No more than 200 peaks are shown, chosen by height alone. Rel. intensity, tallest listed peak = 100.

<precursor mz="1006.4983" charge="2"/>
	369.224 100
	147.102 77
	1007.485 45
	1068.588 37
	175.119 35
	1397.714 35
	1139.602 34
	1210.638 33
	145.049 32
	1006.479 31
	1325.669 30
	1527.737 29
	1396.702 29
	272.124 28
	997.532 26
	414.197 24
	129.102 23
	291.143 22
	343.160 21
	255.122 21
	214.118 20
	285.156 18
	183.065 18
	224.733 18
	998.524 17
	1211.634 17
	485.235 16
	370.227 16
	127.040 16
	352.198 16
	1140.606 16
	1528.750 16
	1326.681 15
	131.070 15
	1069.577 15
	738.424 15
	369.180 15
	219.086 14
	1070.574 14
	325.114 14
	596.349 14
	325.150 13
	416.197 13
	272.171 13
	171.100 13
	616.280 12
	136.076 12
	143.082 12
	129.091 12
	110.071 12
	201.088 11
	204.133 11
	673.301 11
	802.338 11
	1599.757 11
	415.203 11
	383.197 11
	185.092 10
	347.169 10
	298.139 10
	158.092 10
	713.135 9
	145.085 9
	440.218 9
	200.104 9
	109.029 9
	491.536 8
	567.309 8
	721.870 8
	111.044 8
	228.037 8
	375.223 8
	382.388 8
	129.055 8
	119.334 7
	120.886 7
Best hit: AEAAAAMADAAATSAAAGGIPPR [0.99]
PTMs: none; Theoretical neutral mass: 2010.9793 Da; Mass error: +1.4 ppm; Matched intensity: 53%; Cleavages seen: 16 of 22; Neutral mass: 2010.982 Da
Annotation: 175.119 [y1]; 272.171 [y2]; 369.224 [y3]; 596.349 [y6]; 738.424 [y8]; 997.532 [y11]; 1068.588 [y12]; 1139.602 [y13]; 1210.638 [y14]; 1325.669 [y15]; 1396.702 [y16]; 1527.737 [y17]; 201.088 [b2]; 272.124 [b3]; 343.160 [b4]; 414.197 [b5]; 485.235 [b6]; 616.280 [b7]; 802.338 [b9]; 158.092 [y1-NH3]; 352.198 [y3-NH3]; 325.150 [b4-H2O]; 143.082 [int AA]; 200.104 [int AAG]; 214.118 [int AAA]; 285.156 [int AAAA]; 370.227 [y3 13C]; 415.203 [b5 13C]; 1140.606 [y13 13C]; 1211.634 [y14 13C]; 1326.681 [y15 13C]; 1397.714 [y16 13C]; 1528.750 [y17 13C]

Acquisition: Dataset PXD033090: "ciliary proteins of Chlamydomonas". Sample origin: Chlamydomonas reinhardtii. The sample: strain: 21gr (CC-1690, mt+); genotype: wild type; material: cilia. Enzyme used for proteolysis: trypsin. The fragmentation method was HCD, and the measurements were made on Q Exactive HF.